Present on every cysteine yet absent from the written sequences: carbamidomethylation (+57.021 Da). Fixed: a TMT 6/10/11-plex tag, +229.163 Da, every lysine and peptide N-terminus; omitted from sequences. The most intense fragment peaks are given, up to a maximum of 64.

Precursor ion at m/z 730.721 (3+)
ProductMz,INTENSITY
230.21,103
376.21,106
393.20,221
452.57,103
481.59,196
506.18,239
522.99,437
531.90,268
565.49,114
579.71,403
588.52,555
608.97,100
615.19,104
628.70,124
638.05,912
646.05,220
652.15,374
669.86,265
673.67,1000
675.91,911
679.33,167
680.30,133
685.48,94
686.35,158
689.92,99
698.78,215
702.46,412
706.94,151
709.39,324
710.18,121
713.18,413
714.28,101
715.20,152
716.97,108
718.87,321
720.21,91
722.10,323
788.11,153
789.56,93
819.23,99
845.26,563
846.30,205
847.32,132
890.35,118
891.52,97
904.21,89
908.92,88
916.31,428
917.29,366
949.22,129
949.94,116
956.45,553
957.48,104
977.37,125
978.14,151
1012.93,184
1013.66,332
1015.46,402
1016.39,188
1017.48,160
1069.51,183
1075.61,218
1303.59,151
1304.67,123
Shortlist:
1) AHLQGPAGTLVAGPHTSEAF: 0.99
Modifications: only the fixed ones | Chemical formula: C95[13C]4H153N26[15N]O29 | Monoisotopic mass: 2189.1432 Da | Matched intensity: 42% | Bonds covered: 9 of 19 | From protein: Laminin G domain-containing protein (CSPG4, A0A8D1YA48) | Residues: 1834-1853 | Organism: Sus scrofa | Measured neutral mass: 2189.141 Da | Order not fixed by the main ion series: A1-G8, P14-H15, T16-E18
Fragment annotation:
b9(2+) 531.90
b10(2+) 588.52
y12(2+) 615.19
b11(2+) 638.05
b18(3+) 652.15
b12(2+) 673.67
b19(3+) 675.91
b4 or y14(2+) 679.33
y7 788.11
b15(2+) 819.23
y8 845.26
y8 iso1 846.30
y9 916.31
b18(2+) 977.37
b19(2+) 1012.93
y10 1015.46
y10 iso1 1016.39

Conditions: The sample under study is from Sus scrofa domesticus. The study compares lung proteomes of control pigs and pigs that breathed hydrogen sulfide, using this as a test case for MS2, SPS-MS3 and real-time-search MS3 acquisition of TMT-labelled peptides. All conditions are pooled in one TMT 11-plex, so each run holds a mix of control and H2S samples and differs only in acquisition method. Experimental condition: material: lung tissue; tmt mix: control and hydrogen sulfide inhalation lung samples; fraction: fraction 4. Protease for the digest: trypsin. Measured on Orbitrap Fusion Lumos (CID). MS2 resolution: low (0.5 m/z tolerance).